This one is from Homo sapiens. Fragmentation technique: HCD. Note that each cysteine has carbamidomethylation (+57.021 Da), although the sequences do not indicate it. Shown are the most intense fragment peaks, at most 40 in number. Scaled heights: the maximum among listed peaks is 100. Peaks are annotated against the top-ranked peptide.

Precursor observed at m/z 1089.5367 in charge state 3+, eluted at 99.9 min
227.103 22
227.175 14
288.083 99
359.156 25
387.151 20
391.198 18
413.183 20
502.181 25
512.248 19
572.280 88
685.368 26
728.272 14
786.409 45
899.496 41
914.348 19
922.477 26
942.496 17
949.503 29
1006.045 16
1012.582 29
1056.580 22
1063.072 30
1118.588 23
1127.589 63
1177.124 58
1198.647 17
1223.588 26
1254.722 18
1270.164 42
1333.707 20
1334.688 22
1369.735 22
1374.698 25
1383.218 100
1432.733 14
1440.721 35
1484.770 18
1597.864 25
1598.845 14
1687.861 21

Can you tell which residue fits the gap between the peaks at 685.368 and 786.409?
Measured gap 101.041 versus residue mass 101.048: a match to threonine (T).

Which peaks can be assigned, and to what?
227.103 is int(PE), 227.175 is int(LL), 288.083 is b3, 359.156 is a4, 387.151 is b4, 413.183 is int(PEW), 502.181 is b5, 512.248 is int(PEWV), 572.280 is y5, 685.368 is y6, 728.272 is b7, 786.409 is y7, 899.496 is y8, 914.348 is b8, 949.503 is y17++, 1006.045 is y18++, 1012.582 is y9, 1063.072 is y19++, 1118.588 is y20-H2O++, 1127.589 is y20++, 1177.124 is y21++, 1254.722 is y11, 1270.164 is y22++, 1334.688 is y23++, 1369.735 is y12, 1374.698 is y24-NH3++, 1383.218 is y24++, 1440.721 is y25++, 1484.770 is y13, 1597.864 is y14

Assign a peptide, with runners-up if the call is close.
- DGDVDPEWVENLNSVLDDNKLLTLPNGER (confidence 99%)

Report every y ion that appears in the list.
y5, y6, y7, y8, y9, y11, y12, y13, y14, y17, y18, y19, y20, y21, y22, y23, y24 and y25.

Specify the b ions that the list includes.
b3, b4, b5, b7 and b8.

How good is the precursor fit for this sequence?
We calculate m/z 1089.5319, so the error is +4.4 ppm.

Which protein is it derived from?
Cytoplasmic dynein 1 heavy chain 1 (DYNC1H1, Q14204), residues 2304 to 2332.